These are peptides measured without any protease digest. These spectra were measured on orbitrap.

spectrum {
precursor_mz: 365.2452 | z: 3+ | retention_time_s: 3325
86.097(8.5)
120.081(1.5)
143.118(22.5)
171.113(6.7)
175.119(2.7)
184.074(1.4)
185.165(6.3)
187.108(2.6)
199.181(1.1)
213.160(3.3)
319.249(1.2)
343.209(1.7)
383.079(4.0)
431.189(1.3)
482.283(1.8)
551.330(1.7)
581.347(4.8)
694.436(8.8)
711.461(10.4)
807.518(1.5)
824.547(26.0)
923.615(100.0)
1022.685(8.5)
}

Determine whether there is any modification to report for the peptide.
No, there is none to report.

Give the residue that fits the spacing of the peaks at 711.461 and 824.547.
The interval measures 113.086 and matches leucine or isoleucine (L/I), residue mass 113.084.

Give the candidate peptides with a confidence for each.
AVVIIVRAPR (confidence 0.99)

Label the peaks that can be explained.
y1 (175.119), y3 (343.209), y6 (711.461), y7 (824.547), y8 (923.615), y9 (1022.685), b2 (171.113), y4-NH3 (482.283), y5-NH3 (581.347), y6-NH3 (694.436), y7-NH3 (807.518), a2 (143.118), int. VI-CO (185.165), int. VI (213.160), immonium L/I (86.097)

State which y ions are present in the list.
y1, y3, y6, y7, y8 and y9.

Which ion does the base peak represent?
m/z 923.615 is due to y8, that is, the last 8 residues (VIIVRAPR), charge 1+.

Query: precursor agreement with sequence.
Error in ppm: +0.6 (calculated m/z 365.2450).

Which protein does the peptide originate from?
Amino acid transporter heavy chain SLC3A2 (SLC3A2, P08195), residues 200 to 209.